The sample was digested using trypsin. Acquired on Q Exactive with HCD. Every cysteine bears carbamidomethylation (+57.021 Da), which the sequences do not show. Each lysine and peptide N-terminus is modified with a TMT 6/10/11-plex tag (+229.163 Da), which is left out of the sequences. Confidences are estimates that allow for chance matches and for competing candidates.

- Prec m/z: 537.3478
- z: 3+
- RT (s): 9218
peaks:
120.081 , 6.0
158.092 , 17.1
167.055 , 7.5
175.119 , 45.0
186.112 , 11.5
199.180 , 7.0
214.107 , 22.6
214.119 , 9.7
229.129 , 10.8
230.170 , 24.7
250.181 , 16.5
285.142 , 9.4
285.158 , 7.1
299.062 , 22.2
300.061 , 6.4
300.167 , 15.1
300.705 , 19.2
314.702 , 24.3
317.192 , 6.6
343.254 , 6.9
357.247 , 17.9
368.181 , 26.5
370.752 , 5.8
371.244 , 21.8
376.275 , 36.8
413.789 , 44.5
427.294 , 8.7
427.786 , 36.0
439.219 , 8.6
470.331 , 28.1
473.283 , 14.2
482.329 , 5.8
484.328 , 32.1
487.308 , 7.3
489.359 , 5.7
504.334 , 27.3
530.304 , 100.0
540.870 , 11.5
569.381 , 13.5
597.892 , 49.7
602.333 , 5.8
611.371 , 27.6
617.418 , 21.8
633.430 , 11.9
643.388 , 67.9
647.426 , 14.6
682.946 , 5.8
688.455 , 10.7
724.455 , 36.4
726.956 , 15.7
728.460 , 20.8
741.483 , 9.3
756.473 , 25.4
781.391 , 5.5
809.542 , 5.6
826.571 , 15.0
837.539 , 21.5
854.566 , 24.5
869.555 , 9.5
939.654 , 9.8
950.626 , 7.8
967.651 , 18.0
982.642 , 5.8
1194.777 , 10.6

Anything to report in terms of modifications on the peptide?
No modifications to list.

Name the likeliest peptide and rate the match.
- LRELLIIGGVAAR (0.99)

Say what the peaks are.
158.092 y1-NH3
175.119 y1
214.119 internal GGV
229.129 y2-NH3
230.170 whole tag
250.181 b2 2+
285.158 internal GGVA
300.167 y3-NH3
314.702 b3 2+
317.192 y3
343.254 b1
371.244 b4 2+
427.786 b5 2+
473.283 y5
482.329 b2-NH3
484.328 b6 2+
530.304 y6
540.870 b7 2+
569.381 b8 2+
597.892 b9 2+
611.371 b3-NH3
643.388 y7
647.426 b10 2+
682.946 b11 2+
724.455 b4-NH3
741.483 b4
756.473 y8
826.571 a5
837.539 b5-NH3
854.566 b5
869.555 y9
939.654 a6
950.626 b6-NH3
967.651 b6
982.642 y10
1194.777 b9

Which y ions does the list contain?
y1, y3, y5, y6, y7, y8, y9 and y10.

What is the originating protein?
ATP-dependent RNA helicase DDX1 (DDX1, Q92499), residues 318 to 330.

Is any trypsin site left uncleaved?
The sequence shows 1: after R2.

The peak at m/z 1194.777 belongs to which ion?
It is b9 at m/z 1194.777: the first 9 residues (LRELLIIGG), charge 1+.